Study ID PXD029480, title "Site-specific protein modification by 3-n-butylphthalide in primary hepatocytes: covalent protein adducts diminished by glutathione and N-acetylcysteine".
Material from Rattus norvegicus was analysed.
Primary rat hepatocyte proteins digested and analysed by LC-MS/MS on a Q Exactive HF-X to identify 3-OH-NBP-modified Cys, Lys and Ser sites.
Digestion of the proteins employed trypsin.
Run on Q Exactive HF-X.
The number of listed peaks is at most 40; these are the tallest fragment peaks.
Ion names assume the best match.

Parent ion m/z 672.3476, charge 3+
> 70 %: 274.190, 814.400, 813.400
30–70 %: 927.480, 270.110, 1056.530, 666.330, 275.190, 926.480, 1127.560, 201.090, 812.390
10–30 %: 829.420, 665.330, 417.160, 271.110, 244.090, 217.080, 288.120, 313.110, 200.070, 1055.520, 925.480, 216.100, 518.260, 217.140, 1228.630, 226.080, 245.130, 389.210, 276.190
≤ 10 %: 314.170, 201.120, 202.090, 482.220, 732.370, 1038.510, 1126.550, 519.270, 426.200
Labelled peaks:
1056.530,y(9)
666.330,precursor-18^3+
1127.560,y(10)
812.390,y(7)-17
829.420,y(7)
244.090,b(2)
313.110,b(3)-18
1055.520,b(10)-17
216.100,a(2)
1228.630,y(11)
226.080,b(2)-18
482.220,y(4)
732.370,y(6)
426.200,b(4)-18
Best hit: NESLMLVTALNPHIGYDK (confidence 90%)
Elemental formula: C89H143N23O28S
Error: +0.8 ppm
Species: Rattus norvegicus
Neutral mass: 2014.021 Da
Cleavage: one end was not made by the enzyme